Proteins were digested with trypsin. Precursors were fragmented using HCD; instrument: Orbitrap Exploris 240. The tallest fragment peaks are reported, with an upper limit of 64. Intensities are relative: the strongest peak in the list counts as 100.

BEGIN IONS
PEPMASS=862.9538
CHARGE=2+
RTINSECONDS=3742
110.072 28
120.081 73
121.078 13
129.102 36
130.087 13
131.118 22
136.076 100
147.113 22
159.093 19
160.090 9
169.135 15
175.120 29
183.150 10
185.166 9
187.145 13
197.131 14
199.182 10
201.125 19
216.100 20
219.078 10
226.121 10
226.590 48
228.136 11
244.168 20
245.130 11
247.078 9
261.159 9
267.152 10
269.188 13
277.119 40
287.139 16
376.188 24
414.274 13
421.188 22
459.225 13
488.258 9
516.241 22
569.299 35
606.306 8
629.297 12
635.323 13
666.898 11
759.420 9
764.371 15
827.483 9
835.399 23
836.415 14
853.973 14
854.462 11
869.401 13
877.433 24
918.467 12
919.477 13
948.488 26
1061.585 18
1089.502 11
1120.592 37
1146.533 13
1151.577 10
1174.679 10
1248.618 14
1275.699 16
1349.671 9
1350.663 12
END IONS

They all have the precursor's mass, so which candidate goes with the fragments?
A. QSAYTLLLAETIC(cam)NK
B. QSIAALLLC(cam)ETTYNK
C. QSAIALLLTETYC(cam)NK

Result: A, QSAYTLLLAETIC(cam)NK. Matched ions (b and y): 11 for A, 3 for B and 5 for C.

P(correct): 98%
Fragment matches: 129.10 y1-H2O, 130.09 y1-NH3, 136.08 imm. Y, 147.11 y1, 216.10 b2, 261.16 y2, 287.14 b3, 421.19 y3, 635.32 y5, 759.42 b7-H2O, 764.37 y6, 835.40 y7, 948.49 y8, 1061.59 y9, 1174.68 y10, 1275.70 y11